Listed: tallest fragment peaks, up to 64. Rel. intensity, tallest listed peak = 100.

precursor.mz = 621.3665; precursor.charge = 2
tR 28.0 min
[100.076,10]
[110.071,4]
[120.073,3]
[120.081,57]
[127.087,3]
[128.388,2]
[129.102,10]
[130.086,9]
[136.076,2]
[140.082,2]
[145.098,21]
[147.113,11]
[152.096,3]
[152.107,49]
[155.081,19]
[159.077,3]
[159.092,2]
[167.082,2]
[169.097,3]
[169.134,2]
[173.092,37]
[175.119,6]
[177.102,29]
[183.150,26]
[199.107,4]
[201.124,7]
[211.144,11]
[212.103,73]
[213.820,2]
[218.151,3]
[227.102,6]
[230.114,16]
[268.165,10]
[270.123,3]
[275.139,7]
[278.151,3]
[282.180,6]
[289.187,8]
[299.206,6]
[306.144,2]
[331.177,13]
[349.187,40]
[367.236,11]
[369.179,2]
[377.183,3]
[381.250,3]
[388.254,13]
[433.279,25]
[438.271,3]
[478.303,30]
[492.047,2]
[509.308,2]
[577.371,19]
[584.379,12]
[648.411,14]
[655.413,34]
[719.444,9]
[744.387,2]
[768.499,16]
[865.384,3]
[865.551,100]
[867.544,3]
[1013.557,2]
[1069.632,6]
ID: ATGFPIAK(cr)VAAK [0.99]
PTMs: crotonylation on K8 | Mass error: +0.4 ppm | Explained intensity: 77% | Protein match: Carbamoyl phosphate synthase large chain (carB, P63737) | Observed mass: 1240.718 Da | Order taken from the database: A1-T2
Peak identities:
[100.076,10] = unknown
[110.071,4] = unknown
[120.073,3] = unknown
[120.081,57] = imm F
[127.087,3] = unknown
[128.388,2] = unknown
[129.102,10] = y1-H2O
[130.086,9] = y1-NH3
[136.076,2] = unknown
[140.082,2] = unknown
[145.098,21] = a2
[147.113,11] = y1
[152.096,3] = unknown
[152.107,49] = unknown
[155.081,19] = b2-H2O
[159.077,3] = internal TG
[159.092,2] = unknown
[167.082,2] = unknown
[169.097,3] = unknown
[169.134,2] = unknown
[173.092,37] = b2
[175.119,6] = unknown
[177.102,29] = unknown
[183.150,26] = internal PI-CO
[199.107,4] = unknown
[201.124,7] = y2-NH3
[211.144,11] = internal PI
[212.103,73] = b3-H2O
[213.820,2] = unknown
[218.151,3] = y2
[227.102,6] = unknown
[230.114,16] = b3
[268.165,10] = internal AK(cr)
[270.123,3] = unknown
[275.139,7] = unknown
[278.151,3] = unknown
[282.180,6] = internal PIA
[289.187,8] = y3
[299.206,6] = unknown
[306.144,2] = internal TGF
[331.177,13] = unknown
[349.187,40] = a4
[367.236,11] = internal AK(cr)V
[369.179,2] = unknown
[377.183,3] = b4
[381.250,3] = internal IAK(cr)
[388.254,13] = y4
[433.279,25] = y8++
[438.271,3] = internal AK(cr)VA
[478.303,30] = internal PIAK(cr)
[492.047,2] = unknown
[509.308,2] = unknown
[577.371,19] = internal PIAK(cr)V
[584.379,12] = y5
[648.411,14] = internal PIAK(cr)VA
[655.413,34] = y6
[719.444,9] = unknown
[744.387,2] = unknown
[768.499,16] = y7
[865.384,3] = unknown
[865.551,100] = y8
[867.544,3] = unknown
[1013.557,2] = unknown
[1069.632,6] = y10

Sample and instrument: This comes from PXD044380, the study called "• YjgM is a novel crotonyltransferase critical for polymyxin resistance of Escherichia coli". Organism(s): Escherichia coli. Recorded for this sample: material: whole-cell protein; genotype: wild type; extract: crotonyl-lysine peptide enrichment. Proteins were proteolysed with trypsin. MS2 spectra: HCD, acquired on Q Exactive.